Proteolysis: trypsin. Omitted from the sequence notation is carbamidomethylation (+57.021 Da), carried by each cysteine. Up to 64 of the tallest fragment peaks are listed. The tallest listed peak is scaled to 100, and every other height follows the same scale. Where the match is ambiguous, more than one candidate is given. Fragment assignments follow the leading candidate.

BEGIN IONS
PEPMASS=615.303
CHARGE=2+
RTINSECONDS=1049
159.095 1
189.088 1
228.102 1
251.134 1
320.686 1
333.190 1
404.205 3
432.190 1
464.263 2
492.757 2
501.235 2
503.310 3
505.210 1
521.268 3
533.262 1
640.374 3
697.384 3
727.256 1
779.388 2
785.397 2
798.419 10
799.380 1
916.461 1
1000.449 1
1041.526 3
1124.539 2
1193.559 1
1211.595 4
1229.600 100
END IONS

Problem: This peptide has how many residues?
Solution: Length: 12 residues.

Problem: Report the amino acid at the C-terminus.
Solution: Residue: arginine (R).

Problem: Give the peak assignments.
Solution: [(159.095, "immonium W"), (189.088, "b2+"), (228.102, "b3-H2O+"), (320.686, "y6++"), (333.190, "y3+"), (432.190, "b4+"), (492.757, "y9++"), (521.268, "y10++"), (697.384, "y7+"), (798.419, "y8+"), (1041.526, "y10+"), (1229.600, "p+")]

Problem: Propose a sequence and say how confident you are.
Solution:
1) STGWTGHVAGTR | 0.99

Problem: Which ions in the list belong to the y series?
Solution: y3, y6, y7, y8, y9 and y10.

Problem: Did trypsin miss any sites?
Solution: Count: 0.